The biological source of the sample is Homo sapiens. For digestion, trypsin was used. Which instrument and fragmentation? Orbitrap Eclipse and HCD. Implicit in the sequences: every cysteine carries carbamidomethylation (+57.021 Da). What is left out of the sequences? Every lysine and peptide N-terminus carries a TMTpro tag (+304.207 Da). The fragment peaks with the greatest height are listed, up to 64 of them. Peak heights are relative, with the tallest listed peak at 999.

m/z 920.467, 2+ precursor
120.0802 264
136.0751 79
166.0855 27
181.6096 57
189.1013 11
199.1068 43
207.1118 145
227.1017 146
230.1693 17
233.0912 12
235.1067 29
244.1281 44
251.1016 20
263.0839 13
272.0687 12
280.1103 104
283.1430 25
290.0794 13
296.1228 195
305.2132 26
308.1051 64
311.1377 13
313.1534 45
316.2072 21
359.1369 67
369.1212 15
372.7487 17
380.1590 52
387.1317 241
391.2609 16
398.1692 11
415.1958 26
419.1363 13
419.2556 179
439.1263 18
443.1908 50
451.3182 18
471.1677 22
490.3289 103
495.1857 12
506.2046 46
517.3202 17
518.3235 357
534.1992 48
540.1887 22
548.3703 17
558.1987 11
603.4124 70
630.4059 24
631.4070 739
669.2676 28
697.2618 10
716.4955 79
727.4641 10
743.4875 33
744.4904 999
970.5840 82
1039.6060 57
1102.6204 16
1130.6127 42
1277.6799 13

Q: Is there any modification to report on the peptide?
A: Modifications to report: none.

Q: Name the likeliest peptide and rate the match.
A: NVLLPECFYSFF
Estimated probability: 0.99

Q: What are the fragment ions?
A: Imm-F (120.08); Imm-Y (136.08); y1 (166.09); internal PE-CO (199.11); internal SF-CO (207.11); internal PE (227.10); internal YS-H2O (233.09); internal SF (235.11); internal YS (251.10); internal EC-H2O (272.07); internal CF-CO (280.11); internal FY-CO (283.14); internal EC (290.08); whole tag (305.21); internal CF (308.11); internal FY (311.14); y2 (313.15); internal PEC-H2O (369.12); internal FYS-H2O (380.16); internal PEC (387.13); a1 (391.26); internal FYS (398.17); b1 (419.26); internal CFY (471.17); a2 (490.33); b2 (518.32); internal PECF (534.20); internal CFYS (558.20); a3 (603.41); b3 (631.41); internal PECFY (697.26); a4 (716.50); b4-NH3 (727.46); b4 (744.49); b6 (970.58); a7 (1102.62); b7 (1130.61); b8 (1277.68)

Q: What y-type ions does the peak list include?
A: y1 and y2.

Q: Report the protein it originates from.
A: Epithelial splicing regulatory protein 1 (ESRP1, Q6NXG1), residues 126 to 137.